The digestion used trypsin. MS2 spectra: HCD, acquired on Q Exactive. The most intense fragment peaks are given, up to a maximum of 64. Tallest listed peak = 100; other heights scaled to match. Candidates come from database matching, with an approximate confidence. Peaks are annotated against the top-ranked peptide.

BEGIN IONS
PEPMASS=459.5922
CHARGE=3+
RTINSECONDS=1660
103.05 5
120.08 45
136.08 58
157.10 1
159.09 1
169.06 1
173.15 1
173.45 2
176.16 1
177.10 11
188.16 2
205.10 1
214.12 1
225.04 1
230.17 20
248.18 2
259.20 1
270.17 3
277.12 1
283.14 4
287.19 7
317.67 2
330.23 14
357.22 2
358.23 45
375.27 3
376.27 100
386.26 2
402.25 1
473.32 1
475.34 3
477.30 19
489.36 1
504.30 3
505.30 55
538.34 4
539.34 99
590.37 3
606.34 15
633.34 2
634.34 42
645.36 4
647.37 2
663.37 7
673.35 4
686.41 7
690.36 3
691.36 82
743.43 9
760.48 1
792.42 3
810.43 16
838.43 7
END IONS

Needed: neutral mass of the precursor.
The calculation (m/z − 1.00728) × 3 returns 1375.755 Da.

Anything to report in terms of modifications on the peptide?
Yes, the following: a TMT 6/10/11-plex tag on the N-terminus and a TMT 6/10/11-plex tag on K8.

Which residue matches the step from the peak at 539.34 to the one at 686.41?
The residue mass of phenylalanine (F) is 147.07, which matches the gap of 147.07.

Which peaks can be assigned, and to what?
y1 376.27, y2 539.34, y2^2+ 270.17, y3 686.41, y4 743.43, b1 287.19, b2 358.23, b3 505.30, b4 634.34, b5 691.36, b6 838.43, b5-H2O 673.35, a1 259.20, a2 330.23, a3 477.30, a4 606.34, a5 663.37, a6 810.43, int GF-CO 177.10, int GF 205.10, int FE 277.12, Imm-F 120.08, Imm-Y 136.08, tag ion 230.17

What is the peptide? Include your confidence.
[TMT6plex]-GAFEGFYK[TMT6plex], 99%